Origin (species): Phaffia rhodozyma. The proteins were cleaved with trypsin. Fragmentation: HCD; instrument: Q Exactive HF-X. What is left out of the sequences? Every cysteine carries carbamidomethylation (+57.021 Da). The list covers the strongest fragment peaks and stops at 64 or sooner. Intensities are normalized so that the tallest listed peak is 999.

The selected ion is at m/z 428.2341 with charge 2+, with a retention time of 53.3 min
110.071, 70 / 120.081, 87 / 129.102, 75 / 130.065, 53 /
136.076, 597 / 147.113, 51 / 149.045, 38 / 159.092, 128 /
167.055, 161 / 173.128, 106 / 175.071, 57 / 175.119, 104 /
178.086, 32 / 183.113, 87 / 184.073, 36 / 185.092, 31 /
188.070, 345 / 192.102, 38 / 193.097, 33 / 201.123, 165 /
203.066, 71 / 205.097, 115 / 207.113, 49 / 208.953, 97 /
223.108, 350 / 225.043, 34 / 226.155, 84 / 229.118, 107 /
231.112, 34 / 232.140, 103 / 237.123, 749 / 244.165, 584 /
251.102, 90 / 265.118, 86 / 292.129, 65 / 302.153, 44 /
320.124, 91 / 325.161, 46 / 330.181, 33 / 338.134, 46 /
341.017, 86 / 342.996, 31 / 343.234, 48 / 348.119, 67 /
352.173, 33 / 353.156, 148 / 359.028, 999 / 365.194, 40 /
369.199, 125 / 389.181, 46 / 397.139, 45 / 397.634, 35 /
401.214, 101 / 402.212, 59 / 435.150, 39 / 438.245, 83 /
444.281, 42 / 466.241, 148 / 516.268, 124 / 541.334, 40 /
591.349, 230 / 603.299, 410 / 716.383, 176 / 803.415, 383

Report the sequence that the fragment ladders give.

A neutral mass of 854.454 Da follows from the precursor at m/z 428.2341 with charge 2+.

y series, C-terminal residue first, counted from water plus a proton (19.018):
y1 147.113: +128.095 = K
y2 244.165: +97.052 = P
y3 343.234: +99.069 = V
y4 444.281: +101.047 = T
y5 591.349: +147.068 = F
Final y -> MH+: 264.11 = a gap that fits T + Y (order open)

That gives {264.11}FTVPK; these steps do not settle the rest.

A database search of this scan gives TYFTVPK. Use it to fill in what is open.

264.11: TY, 264.111 by calculation
The peptide's calculated mass is 854.454 Da.

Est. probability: 99%
Fragment ions:
| m/z | ion |
|---|---|
| 120.08 | imm(F) |
| 129.10 | y1-18 |
| 136.08 | imm(Y) |
| 147.11 | y1 |
| 226.16 | y2-18 |
| 237.12 | a2 |
| 244.17 | y2 |
| 265.12 | b2 |
| 343.23 | y3 |
| 369.20 | y6-17(2+) |
| 444.28 | y4 |
| 591.35 | y5 |